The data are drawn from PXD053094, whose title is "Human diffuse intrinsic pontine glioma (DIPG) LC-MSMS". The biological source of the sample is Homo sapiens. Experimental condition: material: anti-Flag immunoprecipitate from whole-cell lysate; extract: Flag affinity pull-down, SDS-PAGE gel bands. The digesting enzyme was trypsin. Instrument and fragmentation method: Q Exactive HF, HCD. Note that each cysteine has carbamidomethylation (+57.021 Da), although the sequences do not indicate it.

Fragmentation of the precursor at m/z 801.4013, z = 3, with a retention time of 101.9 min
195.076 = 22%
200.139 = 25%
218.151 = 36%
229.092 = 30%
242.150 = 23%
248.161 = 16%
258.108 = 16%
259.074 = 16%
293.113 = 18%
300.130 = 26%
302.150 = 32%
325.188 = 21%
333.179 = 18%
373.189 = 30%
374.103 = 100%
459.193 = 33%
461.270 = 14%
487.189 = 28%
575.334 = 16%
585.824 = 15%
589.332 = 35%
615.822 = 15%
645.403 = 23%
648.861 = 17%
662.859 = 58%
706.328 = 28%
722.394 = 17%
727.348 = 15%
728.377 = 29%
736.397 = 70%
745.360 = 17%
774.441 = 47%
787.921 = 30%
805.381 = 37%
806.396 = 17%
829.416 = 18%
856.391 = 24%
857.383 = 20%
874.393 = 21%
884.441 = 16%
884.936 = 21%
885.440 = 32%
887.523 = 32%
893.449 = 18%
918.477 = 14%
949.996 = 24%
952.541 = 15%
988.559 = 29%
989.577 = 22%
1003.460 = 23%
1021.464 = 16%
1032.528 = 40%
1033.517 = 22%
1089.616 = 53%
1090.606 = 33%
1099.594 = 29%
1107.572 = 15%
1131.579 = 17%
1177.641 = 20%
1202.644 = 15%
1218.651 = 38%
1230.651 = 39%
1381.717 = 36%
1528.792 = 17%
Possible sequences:
1. QM[+15.9949]DLLQEFYETTLEALKDAK, probability 0.99
Theoretical neutral mass: 2401.1723 Da
Precursor mass error: +4.1 ppm
Bond coverage: 14 of 19
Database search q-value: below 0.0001
Organism: Homo sapiens
Measured neutral mass: 2401.182 Da
Ions assigned:
ion	m/z
y2-H2O	200.139
y2	218.151
LQ internal	242.150
QE internal	258.108
b2-NH3	259.074
YE internal	293.113
y3	333.179
b3-NH3	374.103
y4	461.270
b4-NH3	487.189
y6	645.403
b6-H2O	727.348
b6	745.360
y7	774.441
y14²⁺	829.416
b7-H2O	856.391
b7-NH3	857.383
b7	874.393
y15-H2O²⁺	884.441
y15-NH3²⁺	884.936
y15-NH3²⁺ M+1	885.440
y8	887.523
y15²⁺	893.449
y16²⁺	949.996
y9	988.559
b8-H2O	1003.460
b8	1021.464
y10	1089.616
y11	1218.651
y12	1381.717
y13	1528.792